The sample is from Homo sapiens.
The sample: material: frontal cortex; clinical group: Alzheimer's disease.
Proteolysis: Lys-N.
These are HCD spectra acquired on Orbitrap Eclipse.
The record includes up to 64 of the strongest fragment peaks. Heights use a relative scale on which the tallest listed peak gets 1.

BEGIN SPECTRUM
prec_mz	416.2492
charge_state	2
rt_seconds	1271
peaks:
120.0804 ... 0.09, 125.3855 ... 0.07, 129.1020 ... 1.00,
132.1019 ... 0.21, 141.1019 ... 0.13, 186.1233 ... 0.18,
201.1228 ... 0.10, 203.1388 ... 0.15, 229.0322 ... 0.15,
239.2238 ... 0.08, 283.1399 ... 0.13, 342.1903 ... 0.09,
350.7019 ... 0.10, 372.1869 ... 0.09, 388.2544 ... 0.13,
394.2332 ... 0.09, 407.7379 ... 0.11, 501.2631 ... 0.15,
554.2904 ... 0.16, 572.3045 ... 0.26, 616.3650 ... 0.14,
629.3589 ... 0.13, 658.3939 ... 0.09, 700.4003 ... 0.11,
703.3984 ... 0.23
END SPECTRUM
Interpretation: KSLDGKAI 75% or KSEVQKL 20%
Annotated peaks (best match):
132.1019 y1
203.1388 y2
388.2544 y4
616.3650 y6
703.3984 y7
501.2631 b5
629.3589 b6
700.4003 b7
350.7019 b7 2+
342.1903 b7-NH3 2+
407.7379 prec-NH3 2+
372.1869 internal-DGKA